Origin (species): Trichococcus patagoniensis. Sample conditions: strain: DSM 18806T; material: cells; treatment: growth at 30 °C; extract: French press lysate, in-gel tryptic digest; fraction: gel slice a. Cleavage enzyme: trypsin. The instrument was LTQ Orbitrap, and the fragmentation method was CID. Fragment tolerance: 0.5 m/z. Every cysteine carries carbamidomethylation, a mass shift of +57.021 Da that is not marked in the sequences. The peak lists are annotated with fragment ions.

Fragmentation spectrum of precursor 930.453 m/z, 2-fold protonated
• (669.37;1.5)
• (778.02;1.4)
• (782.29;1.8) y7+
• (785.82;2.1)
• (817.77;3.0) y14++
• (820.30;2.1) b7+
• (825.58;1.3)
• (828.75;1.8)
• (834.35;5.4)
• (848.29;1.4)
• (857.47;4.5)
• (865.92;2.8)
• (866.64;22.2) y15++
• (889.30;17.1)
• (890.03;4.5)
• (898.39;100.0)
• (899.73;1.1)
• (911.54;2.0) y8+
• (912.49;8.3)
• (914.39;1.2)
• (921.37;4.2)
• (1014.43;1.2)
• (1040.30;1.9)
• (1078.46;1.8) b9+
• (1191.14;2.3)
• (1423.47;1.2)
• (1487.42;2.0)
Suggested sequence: KPM(ox)M(ox)TAKEEISNYTGK
Estimated confidence: 0.99
Mods: oxidation on M3 and oxidation on M4
Chemical formula: C78H130N20O28S2
Calculated mass: 1858.8805 Da
Matched intensity: 16%